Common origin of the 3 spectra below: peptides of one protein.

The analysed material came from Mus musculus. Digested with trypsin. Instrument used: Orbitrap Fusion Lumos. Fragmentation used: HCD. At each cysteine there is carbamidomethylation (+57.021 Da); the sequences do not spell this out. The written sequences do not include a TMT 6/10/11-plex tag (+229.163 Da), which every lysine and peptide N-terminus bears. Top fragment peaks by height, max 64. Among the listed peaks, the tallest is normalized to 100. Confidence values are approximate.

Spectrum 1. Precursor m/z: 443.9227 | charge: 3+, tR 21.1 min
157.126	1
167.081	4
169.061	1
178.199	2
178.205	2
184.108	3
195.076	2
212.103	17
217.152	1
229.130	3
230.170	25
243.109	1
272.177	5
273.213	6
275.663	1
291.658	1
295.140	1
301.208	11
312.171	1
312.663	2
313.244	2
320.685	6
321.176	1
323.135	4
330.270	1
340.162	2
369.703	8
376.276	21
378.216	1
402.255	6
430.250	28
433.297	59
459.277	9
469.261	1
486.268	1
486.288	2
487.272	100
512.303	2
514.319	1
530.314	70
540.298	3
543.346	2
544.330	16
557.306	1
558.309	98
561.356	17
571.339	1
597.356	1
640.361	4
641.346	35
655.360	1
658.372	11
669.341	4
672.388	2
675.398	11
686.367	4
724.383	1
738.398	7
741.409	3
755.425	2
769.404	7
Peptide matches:
1. AEGAPNQGK | high
Peak identities: 487.272 [b3], 558.309 [b4], 530.314 [a4], 433.297 [y2], 430.250 [b2], 230.170 [whole tag], 376.276 [y1], 212.103 [internal-PN], 561.356 [y3], 544.330 [y3-NH3], 301.208 [b1], 658.372 [y4-NH3], 675.398 [y4], 459.277 [a3], 769.404 [b6], 402.255 [a2], 273.213 [a1], 540.298 [b4-H2O], 184.108 [internal-PN-CO], 741.409 [a6], 340.162 [internal-PNQ], 755.425 [y5-NH3], 543.346 [y3-H2O], 217.152 [y2^2], 243.109 [internal-NQ], 469.261 [b3-H2O], 378.216 [y5-NH3^2], 655.360 [b5]

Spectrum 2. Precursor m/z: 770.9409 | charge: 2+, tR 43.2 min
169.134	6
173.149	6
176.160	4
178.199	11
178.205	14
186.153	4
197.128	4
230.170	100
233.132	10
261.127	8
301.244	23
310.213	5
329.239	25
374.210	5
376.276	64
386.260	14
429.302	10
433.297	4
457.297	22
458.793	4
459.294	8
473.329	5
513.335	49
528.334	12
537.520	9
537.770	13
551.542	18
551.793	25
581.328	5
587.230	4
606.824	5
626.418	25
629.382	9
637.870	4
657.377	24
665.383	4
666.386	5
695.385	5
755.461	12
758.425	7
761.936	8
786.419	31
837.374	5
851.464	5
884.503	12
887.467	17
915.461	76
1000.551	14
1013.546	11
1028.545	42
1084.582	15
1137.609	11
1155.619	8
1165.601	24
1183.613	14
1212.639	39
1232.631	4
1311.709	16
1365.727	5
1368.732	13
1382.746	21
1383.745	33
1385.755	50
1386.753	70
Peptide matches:
1. VGAAEEELHK | high
Peak identities: 230.170 [whole tag], 915.461 [b7], 376.276 [y1], 513.335 [y2], 1028.545 [b8], 1212.639 [y9], 786.419 [b6], 626.418 [y3], 329.239 [b1], 657.377 [b5], 1165.601 [b9], 301.244 [a1], 457.297 [b3], 887.467 [a7], 1084.582 [y7], 386.260 [b2], 1000.551 [a8], 528.334 [b4], 755.461 [y4], 884.503 [y5], 1137.609 [y8-H2O], 1013.546 [y6], 429.302 [a3], 629.382 [a5], 1155.619 [y8], 761.936 [precursor-H2O^2], 758.425 [a6], 606.824 [y9^2]

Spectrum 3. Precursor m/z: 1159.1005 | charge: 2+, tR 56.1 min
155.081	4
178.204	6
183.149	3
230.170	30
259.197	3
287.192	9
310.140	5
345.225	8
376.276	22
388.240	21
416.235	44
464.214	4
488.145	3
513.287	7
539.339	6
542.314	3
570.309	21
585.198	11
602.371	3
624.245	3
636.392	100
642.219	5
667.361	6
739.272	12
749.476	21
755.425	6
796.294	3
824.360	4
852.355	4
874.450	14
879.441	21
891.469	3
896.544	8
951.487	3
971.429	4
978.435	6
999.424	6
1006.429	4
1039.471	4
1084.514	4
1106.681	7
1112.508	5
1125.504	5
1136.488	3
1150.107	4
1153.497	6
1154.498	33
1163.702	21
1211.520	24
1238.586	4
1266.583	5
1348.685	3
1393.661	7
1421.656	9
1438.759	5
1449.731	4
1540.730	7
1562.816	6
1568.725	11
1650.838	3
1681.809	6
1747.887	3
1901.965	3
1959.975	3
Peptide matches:
1. GEPGPPDCDGPLFLPYK | high
Peak identities: 636.392 [y3], 416.235 [b2], 1154.498 [b9], 230.170 [whole tag], 1211.520 [b10], 376.276 [y1], 879.441 [b7], 1163.702 [y8], 388.240 [a2], 570.309 [b4], 749.476 [y4], 874.450 [y13^2], 1568.725 [b13], 585.198 [internal-PPDCD], 1421.656 [b12], 287.192 [b1], 896.544 [y5], 1540.730 [a13], 1393.661 [a12], 1106.681 [y7], 513.287 [b3], 1681.809 [b14], 539.339 [y2], 667.361 [b5], 642.219 [internal-PPDCDG], 310.140 [internal-PPD], 1438.759 [y10], 464.214 [internal-PGPPD], 1039.471 [b8], 155.081 [internal-PG], 1901.965 [y15], 1136.488 [b9-H2O], 1650.838 [y12], 1747.887 [y13], 951.487 [y15^2], 542.314 [a4], 259.197 [a1], 624.245 [internal-PGPPDC], 488.145 [internal-PDCD]

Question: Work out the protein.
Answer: Ribosome-binding protein 1 (Rrbp1, Q99PL5).